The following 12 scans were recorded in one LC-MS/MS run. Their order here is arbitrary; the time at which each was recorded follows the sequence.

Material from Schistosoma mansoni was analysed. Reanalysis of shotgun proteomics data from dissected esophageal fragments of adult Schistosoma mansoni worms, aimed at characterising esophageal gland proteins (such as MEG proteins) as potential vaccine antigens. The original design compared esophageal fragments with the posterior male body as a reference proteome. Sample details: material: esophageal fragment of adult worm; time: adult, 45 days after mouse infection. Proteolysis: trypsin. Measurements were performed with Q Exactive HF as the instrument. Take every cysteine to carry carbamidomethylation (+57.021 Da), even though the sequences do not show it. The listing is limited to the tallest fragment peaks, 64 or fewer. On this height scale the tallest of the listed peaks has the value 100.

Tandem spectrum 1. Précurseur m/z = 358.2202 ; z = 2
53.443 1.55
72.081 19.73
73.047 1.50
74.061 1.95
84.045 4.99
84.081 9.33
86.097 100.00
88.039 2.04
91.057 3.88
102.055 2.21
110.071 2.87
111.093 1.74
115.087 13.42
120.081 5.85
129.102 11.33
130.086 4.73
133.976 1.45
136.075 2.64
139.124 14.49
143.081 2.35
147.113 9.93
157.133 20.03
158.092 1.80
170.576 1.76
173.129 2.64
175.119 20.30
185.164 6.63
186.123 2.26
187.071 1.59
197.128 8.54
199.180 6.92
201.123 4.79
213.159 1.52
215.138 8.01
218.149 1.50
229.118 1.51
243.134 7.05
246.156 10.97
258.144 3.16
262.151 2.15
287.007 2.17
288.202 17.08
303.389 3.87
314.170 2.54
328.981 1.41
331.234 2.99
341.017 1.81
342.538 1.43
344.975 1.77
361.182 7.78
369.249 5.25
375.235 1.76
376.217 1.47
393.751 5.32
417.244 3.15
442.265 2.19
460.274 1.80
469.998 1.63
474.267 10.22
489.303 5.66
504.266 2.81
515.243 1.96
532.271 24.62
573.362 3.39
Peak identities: imm L/I 86.097 | a2+ 115.087 | y1-H2O+ 129.102 | y1+ 147.113 | imm K-NH3 84.081 | imm E-H2O 84.045 | y2-NH3+ 201.123 | y1-NH3+ 130.086 | y5+ 573.362 | y3+ 331.234 | int(ALE) 314.170 | b2+ 143.081 | imm E 102.055 | y4-H2O+ 442.265 | y4+ 460.274 | y2+ 218.149
Candidates:
* AALELAK | almost certain
Retention time: 30.3 min

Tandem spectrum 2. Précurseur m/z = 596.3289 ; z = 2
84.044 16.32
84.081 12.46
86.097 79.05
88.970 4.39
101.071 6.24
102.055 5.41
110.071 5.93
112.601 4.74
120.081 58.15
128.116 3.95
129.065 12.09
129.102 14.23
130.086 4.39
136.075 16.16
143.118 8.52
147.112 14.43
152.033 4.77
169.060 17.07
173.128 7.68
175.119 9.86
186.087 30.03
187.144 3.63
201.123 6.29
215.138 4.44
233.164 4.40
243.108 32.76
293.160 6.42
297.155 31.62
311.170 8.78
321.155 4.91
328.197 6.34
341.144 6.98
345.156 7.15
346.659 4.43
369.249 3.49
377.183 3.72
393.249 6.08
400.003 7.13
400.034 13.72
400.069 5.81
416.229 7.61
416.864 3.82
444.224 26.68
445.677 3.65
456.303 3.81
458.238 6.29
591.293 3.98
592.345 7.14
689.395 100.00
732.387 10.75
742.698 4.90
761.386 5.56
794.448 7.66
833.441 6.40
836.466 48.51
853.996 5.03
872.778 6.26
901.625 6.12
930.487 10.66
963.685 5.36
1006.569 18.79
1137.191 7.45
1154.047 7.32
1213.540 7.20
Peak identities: y6+ 689.395 | imm L/I 86.097 | imm F 120.081 | y7+ 836.466 | b3+ 243.108 | int(PAQ) 297.155 | b2+ 186.087 | int(FPAQ) 444.224 | y9+ 1006.569 | b2-NH3+ 169.060 | imm Q-NH3 84.044 | y1+ 147.112 | y1-H2O+ 129.102 | imm K-NH3 84.081 | y5+ 592.345 | imm Q 101.071 | y3+ 393.249 | y1-NH3+ 130.086
Candidates:
* GQGLFPAQFVK | almost certain
Retention time: 56.9 min

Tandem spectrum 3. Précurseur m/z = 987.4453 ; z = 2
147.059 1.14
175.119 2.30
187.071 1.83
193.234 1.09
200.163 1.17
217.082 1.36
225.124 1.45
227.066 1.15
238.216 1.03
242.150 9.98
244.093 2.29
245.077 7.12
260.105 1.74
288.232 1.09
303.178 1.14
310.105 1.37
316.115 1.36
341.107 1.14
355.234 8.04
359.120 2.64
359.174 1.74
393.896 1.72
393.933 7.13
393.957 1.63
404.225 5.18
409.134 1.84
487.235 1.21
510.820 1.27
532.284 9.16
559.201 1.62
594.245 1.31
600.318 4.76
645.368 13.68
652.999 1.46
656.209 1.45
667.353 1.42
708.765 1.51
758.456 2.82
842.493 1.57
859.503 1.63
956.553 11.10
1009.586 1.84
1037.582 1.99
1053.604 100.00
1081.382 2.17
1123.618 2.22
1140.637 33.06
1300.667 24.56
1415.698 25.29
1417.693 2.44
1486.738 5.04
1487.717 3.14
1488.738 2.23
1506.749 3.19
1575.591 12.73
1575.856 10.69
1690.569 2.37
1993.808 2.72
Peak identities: y9+ 1053.604 | y10+ 1140.637 | y12+ 1415.698 | y11+ 1300.667 | y5+ 645.368 | y8+ 956.553 | int(IQ) 242.150 | y4+ 532.284 | int(IIQ) 355.234 | int(ED) 245.077 | y3+ 404.225 | y13+ 1486.738 | y6+ 758.456 | b4+ 359.120 | y1+ 175.119 | b3+ 244.093 | y10-NH3+ 1123.618 | int(GE) 187.071 | y7+ 859.503 | b6+ 559.201 | int(ED-CO) 217.082 | int(DEA) 316.115 | int(ED-H2O) 227.066 | b4-H2O+ 341.107 | y2+ 303.178
Candidates:
* GGEDEADCSPPTIIQTQR | almost certain
Retention time: 43.4 min

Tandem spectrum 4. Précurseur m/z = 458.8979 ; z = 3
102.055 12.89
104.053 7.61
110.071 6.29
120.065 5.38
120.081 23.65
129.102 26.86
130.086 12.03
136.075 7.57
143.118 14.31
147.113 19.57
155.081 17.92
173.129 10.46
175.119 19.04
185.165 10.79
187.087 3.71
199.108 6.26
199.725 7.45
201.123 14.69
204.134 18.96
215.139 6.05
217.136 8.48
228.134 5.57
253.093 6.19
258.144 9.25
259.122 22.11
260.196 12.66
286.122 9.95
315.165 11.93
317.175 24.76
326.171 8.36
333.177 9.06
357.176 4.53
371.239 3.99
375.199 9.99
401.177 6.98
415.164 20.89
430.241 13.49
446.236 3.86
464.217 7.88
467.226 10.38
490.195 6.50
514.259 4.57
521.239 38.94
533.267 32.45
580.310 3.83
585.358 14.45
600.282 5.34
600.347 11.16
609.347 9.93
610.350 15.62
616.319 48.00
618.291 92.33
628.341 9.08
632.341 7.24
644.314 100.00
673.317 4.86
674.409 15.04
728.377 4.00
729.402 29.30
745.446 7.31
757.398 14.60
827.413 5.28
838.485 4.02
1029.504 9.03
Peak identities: b5+ 644.314 | y6+ 618.291 | a5+ 616.319 | y5+ 521.239 | a6+ 729.402 | y1-H2O+ 129.102 | int(PGME) 415.164 | y1+ 147.113 | y2+ 204.134 | b6+ 757.398 | imm E 102.055 | y1-NH3+ 130.086 | y3-H2O+ 315.165 | int(PGM) 286.122 | y3+ 333.177 | y4+ 464.217 | imm M 104.053 | y6-H2O+ 600.282
Candidates:
* RATEWLPGMEGK | almost certain
Probably mixed in: LTHDIFISAAER (3+, m/z 458.25): y1+ 175.119 | b2+ 215.139 | y3+ 375.199 | y4+ 446.236 | b4+ 467.226 | y5+ 533.267 | b5+ 580.310
Retention time: 43.6 min

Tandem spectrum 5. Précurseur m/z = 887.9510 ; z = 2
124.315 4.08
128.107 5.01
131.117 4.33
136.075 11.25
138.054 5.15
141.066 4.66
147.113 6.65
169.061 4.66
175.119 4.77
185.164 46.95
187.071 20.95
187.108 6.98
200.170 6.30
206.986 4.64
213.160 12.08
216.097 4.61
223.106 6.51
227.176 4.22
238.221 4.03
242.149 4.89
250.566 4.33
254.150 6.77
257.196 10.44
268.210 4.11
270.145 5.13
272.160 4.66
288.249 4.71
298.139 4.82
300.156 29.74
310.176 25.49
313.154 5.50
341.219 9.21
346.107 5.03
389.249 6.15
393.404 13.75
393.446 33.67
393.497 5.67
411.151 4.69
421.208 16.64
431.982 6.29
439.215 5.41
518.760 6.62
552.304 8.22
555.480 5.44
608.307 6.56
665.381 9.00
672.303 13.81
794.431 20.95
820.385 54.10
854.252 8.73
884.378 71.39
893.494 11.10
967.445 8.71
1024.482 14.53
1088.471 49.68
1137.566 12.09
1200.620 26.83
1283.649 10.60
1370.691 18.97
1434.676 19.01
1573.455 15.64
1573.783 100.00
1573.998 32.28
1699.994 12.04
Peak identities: a2+ 185.164 | y10+ 1200.620 | y2+ 310.176 | y6+ 794.431 | y12+ 1434.676 | y12-CH4SO+ 1370.691 | y3-H2O+ 421.208 | b2+ 213.160 | imm Y 136.075 | y7+ 893.494 | y11-CH4SO+ 1283.649 | b3+ 341.219 | y5+ 665.381 | y4+ 552.304 | y1+ 147.113 | y3+ 439.215
Candidates:
* VIQSM[+15.9949]GSYVELLEYK | almost certain
Probably mixed in: EGIVSSLGFPDM[+15.9949]QSYK (2+, m/z 887.42): b2+ 187.071 | b3+ 300.156 | y5+ 672.303 | y7+ 884.378 | y9+ 1088.471
Retention time: 60.9 min

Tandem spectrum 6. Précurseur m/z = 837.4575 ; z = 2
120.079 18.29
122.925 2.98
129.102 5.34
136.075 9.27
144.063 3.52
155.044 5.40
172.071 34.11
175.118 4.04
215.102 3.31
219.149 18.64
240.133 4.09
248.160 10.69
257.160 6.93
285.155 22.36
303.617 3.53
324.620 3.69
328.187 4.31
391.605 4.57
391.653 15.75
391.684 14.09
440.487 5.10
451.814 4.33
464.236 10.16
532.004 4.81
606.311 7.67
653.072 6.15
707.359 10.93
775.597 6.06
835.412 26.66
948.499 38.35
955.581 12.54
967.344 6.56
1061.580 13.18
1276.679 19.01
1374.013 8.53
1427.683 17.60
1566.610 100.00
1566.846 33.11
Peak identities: y9+ 948.499 | b2+ 172.071 | y8+ 835.412 | b3+ 285.155 | y12+ 1276.679 | y10+ 1061.580 | y7+ 707.359 | y2+ 248.160 | y4+ 464.236 | y6+ 606.311 | a3+ 257.160 | b2-NH3+ 155.044 | y1-H2O+ 129.102
Candidates:
* GNLLTNLLQTAASETK | almost certain
Retention time: 80.0 min

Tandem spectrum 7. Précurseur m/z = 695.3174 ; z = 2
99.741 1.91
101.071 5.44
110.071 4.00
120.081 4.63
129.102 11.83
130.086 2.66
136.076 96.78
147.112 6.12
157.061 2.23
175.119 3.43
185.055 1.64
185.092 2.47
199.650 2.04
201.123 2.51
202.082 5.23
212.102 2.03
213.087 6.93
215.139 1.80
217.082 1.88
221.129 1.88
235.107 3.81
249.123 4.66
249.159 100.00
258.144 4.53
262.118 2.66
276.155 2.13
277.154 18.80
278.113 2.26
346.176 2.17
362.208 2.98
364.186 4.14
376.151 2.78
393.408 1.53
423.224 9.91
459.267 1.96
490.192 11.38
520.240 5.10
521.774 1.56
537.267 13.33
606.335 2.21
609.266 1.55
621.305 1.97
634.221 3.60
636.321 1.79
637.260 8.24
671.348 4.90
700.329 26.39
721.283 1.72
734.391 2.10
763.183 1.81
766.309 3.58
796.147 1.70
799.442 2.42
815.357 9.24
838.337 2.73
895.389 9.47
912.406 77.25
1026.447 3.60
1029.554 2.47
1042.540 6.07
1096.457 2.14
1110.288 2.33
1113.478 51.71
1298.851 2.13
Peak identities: a2+ 249.159 | imm Y 136.076 | y7+ 912.406 | y9+ 1113.478 | y5+ 700.329 | b2+ 277.154 | y4+ 537.267 | y1-H2O+ 129.102 | int(NPDY) 490.192 | y3+ 423.224 | y7-NH3+ 895.389 | y6+ 815.357 | int(PDYNF) 637.260 | int(PD) 213.087 | y1+ 147.112 | int(SN) 202.082 | y4-NH3+ 520.240 | imm F 120.081 | y2-H2O+ 258.144 | b3+ 364.186 | y8+ 1026.447 | int(PDY) 376.151 | int(NF) 262.118 | y1-NH3+ 130.086 | int(IS) 201.123 | int(PD-CO) 185.092 | int(YN) 278.113 | b3-H2O+ 346.176 | b9-H2O+ 1096.457 | y2+ 276.155 | int(NP) 212.102
Candidates:
* YISNPDYNFEK | almost certain
Retention time: 42.2 min

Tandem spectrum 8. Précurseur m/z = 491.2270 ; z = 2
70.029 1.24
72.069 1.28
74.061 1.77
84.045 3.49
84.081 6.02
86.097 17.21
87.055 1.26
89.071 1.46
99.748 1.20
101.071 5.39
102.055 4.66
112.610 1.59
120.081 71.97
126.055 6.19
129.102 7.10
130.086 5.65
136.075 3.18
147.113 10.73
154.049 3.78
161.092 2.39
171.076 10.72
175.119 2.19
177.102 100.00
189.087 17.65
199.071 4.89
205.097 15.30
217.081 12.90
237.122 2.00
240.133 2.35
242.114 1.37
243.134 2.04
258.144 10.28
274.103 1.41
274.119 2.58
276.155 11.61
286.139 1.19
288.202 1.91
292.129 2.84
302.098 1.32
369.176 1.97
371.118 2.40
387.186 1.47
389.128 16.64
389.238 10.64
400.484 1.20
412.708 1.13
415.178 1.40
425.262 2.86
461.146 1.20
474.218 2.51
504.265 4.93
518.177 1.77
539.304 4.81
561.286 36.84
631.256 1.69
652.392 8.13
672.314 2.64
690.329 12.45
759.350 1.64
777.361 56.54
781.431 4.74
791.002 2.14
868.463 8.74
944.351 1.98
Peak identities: a2+ 177.102 | imm F 120.081 | y7+ 777.361 | y5+ 561.286 | int(SE-CO) 189.087 | imm L/I 86.097 | int(SEGD) 389.128 | b2+ 205.097 | int(SE) 217.081 | y6+ 690.329 | y2+ 276.155 | y1+ 147.113 | y3+ 389.238 | y2-H2O+ 258.144 | y1-H2O+ 129.102 | imm K-NH3 84.081 | y1-NH3+ 130.086 | y4+ 504.265 | int(SE-H2O) 199.071 | imm E 102.055 | imm E-H2O 84.045 | b3+ 292.129 | y6-H2O+ 672.314 | b3-H2O+ 274.119 | int(IE) 243.134 | y7-H2O+ 759.350 | int(SEG) 274.103 | int(EGDI) 415.178 | int(EGD) 302.098 | int(GDI) 286.139
Candidates:
* GFSEGDIEK | almost certain
Retention time: 32.3 min

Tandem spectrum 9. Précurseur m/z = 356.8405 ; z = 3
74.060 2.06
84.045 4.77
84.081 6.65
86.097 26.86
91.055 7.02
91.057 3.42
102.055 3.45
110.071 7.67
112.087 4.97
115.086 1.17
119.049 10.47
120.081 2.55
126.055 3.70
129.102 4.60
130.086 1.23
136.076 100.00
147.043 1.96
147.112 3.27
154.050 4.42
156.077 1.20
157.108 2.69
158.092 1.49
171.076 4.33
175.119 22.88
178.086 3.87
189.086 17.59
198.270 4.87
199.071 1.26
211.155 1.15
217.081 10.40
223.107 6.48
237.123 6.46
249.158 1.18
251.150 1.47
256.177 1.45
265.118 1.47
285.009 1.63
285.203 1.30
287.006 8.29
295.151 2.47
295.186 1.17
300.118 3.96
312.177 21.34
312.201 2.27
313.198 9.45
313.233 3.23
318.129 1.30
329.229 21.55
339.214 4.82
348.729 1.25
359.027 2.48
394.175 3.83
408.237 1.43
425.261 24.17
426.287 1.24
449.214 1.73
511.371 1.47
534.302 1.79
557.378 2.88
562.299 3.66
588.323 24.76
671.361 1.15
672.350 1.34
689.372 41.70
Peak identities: imm Y 136.076 | y5+ 689.372 | imm L/I 86.097 | y4+ 588.323 | y3+ 425.261 | y1+ 175.119 | y2+ 312.177 | int(SE-CO) 189.086 | int(SE) 217.081 | imm H 110.071 | a2+ 223.107 | int(TY-CO) 237.123 | imm R-NH3 112.087 | imm E-H2O 84.045 | int(SET-H2O) 300.118 | imm E 102.055 | y1-H2O+ 157.108 | y2-NH3+ 295.151 | imm T 74.060 | y1-NH3+ 158.092 | int(LH) 251.150 | int(TY) 265.118 | y3-NH3+ 408.237 | y5-NH3+ 672.350 | int(SET) 318.129 | int(SE-H2O) 199.071 | y5-H2O+ 671.361
Candidates:
* YSETYLHR | almost certain
Retention time: 26.9 min

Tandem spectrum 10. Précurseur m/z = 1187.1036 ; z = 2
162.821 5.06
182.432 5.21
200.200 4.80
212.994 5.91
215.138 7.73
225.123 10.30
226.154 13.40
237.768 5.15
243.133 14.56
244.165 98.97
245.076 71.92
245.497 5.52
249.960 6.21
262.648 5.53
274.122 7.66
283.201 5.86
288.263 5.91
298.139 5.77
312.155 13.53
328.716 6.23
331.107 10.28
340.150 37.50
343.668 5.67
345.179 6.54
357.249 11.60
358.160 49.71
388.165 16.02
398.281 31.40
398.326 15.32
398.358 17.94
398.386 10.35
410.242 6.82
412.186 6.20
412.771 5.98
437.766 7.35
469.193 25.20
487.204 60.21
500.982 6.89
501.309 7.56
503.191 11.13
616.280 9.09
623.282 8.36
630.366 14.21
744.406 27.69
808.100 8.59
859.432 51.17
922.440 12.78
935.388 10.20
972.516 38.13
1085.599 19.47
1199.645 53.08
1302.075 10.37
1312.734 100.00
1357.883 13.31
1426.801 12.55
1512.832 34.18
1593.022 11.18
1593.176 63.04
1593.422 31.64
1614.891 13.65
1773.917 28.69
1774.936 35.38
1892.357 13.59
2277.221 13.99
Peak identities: y11+ 1312.734 | y2+ 244.165 | int(DE) 245.076 | b4+ 487.204 | y10+ 1199.645 | y7+ 859.432 | b3+ 358.160 | y8+ 972.516 | b3-H2O+ 340.150 | y13+ 1512.832 | y15+ 1773.917 | y6+ 744.406 | b4-H2O+ 469.193 | y9+ 1085.599 | int(NCL) 388.165 | b2+ 243.133 | y5+ 630.366 | y2-H2O+ 226.154 | y3+ 357.249 | int(LDNC) 503.191 | b2-H2O+ 225.123 | a2+ 215.138 | int(IC) 274.122
Candidates:
* ELDEICTSILNLLDNCLLPK | almost certain
Retention time: 99.6 min

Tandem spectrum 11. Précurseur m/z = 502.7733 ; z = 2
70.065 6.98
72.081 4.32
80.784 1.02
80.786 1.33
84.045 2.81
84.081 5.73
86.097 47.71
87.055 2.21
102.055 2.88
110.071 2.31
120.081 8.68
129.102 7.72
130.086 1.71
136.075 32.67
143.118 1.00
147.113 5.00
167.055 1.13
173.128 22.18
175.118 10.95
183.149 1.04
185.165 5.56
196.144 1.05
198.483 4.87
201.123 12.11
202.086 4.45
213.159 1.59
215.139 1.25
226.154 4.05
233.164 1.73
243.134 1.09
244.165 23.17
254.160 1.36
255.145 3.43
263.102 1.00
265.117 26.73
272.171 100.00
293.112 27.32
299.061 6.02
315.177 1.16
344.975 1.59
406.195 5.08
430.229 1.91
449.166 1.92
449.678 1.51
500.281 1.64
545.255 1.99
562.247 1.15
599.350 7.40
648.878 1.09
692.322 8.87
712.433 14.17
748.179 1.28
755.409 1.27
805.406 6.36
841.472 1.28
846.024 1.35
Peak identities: y2+ 272.171 | imm L/I 86.097 | imm Y 136.075 | b2+ 293.112 | a2+ 265.117 | y6+ 712.433 | y1+ 175.118 | y5+ 599.350 | imm P 70.065 | int(IV-CO) 185.165 | b3+ 406.195 | imm V 72.081 | y2-NH3+ 255.145 | imm E 102.055 | imm E-H2O 84.045 | y4+ 500.281 | int(IV) 213.159 | y2-H2O+ 254.160 | y7+ 841.472 | int(EI-CO) 215.139 | int(EI) 243.134
Candidates:
* YEIVLDPR | almost certain
Probably mixed in: SLIFDADPK (2+, m/z 503.26): y1+ 147.113 | b2+ 201.123 | y2+ 244.165 | y4+ 430.229 | y5+ 545.255 | y6+ 692.322 | y7+ 805.406
Retention time: 48.5 min

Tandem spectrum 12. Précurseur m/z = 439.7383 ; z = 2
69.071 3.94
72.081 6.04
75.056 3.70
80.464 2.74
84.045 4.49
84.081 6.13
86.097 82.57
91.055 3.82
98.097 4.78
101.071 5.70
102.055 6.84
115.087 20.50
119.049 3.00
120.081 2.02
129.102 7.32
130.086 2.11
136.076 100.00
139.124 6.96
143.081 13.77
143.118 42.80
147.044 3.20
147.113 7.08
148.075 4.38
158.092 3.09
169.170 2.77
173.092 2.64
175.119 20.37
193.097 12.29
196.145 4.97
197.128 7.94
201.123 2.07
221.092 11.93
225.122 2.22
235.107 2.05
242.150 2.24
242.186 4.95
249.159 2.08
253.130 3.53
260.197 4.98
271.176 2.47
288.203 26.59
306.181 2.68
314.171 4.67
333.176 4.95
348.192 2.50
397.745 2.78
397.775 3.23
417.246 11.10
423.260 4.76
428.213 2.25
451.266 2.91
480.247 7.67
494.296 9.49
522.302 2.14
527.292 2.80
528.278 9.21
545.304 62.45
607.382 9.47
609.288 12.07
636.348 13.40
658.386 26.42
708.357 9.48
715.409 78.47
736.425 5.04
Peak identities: imm Y 136.076 | imm L/I 86.097 | y6+ 715.409 | y4+ 545.304 | y2+ 288.203 | y5+ 658.386 | y1+ 175.119 | a2+ 193.097 | b2+ 221.092 | y3+ 417.246 | y4-NH3+ 528.278 | imm E 102.055 | imm Q 101.071 | imm E-H2O 84.045 | y1-NH3+ 158.092 | y4-H2O+ 527.292 | a3+ 306.181 | y2-NH3+ 271.176 | int(GIQE) 428.213 | int(IQ) 242.150
Candidates:
* YGIQEIR | almost certain
Probably mixed in: AAEIAYIK (2+, m/z 439.75): b2+ 143.081 | y1+ 147.113 | y2+ 260.197 | y3+ 423.260 | y4+ 494.296 | y5+ 607.382 | y6+ 736.425
Retention time: 36.3 min